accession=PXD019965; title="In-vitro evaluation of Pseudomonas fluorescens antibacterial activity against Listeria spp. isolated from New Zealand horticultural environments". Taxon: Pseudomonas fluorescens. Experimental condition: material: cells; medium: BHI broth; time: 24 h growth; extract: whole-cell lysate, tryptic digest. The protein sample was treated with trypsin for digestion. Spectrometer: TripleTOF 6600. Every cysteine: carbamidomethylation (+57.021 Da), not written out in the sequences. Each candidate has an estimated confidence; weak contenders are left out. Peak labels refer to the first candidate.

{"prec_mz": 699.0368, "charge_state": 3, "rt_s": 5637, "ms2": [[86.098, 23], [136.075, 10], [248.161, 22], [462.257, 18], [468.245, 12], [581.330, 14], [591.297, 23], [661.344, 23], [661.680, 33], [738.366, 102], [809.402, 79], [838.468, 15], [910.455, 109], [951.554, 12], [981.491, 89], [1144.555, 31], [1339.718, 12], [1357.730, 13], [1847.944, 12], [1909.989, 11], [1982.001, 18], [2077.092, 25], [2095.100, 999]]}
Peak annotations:
- Imm-L/I, 86.098
- Imm-Y, 136.075
- y2, 248.161
- y4, 462.257
- b4, 468.245
- b5, 581.330
- y5, 591.297
- y17 3+, 661.344
- y17 3+ 13C, 661.680
- y6, 738.366
- y7, 809.402
- b7, 838.468
- y8, 910.455
- b8, 951.554
- y9, 981.491
- y10, 1144.555
- b12-H2O, 1339.718
- b12, 1357.730
- b16, 1847.944
- y17, 1982.001
- prec, 2095.100
Candidate: IPQELKELYATAFEVDTK
Match confidence: 99%
Lower-ranked matches: -
Molecular formula: C96H151N21O31 | Theoretical neutral mass: 2094.0885 Da | Precursor mass error: +0.0 ppm | Intensity explained: 98% | Bonds covered: 12 of 17 | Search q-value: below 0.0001 | Measured neutral mass: 2094.089 Da